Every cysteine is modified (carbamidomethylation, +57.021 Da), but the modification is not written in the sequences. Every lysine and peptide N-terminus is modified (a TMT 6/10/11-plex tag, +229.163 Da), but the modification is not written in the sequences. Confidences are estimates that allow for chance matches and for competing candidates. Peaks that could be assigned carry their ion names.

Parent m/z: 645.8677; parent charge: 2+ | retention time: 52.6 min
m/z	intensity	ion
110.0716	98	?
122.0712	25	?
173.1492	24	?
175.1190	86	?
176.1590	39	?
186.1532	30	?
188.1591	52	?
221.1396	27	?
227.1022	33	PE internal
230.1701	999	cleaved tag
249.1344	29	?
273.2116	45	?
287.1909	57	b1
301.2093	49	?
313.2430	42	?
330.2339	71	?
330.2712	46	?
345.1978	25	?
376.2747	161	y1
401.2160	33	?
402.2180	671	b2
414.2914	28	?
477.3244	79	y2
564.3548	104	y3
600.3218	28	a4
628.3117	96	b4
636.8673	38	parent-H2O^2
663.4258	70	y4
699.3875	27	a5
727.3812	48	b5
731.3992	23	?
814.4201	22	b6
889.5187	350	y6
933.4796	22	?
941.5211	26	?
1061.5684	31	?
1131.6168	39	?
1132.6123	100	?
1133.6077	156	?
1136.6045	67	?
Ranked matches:
  GDPEVSTK | 0.99
Modified residues: only the fixed ones
Chemical formula: C50[13C]8H97N11[15N]2O19
Theoretical neutral mass: 1289.7233 Da
Share of listed intensity explained: 70%
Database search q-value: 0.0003
Residues whose order the peaks leave open: P3-E4

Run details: This one is from Canis lupus familiaris. Recorded for this sample: material: cerebrospinal fluid. Protease: trypsin. What were the spectra measured on? Q Exactive Plus.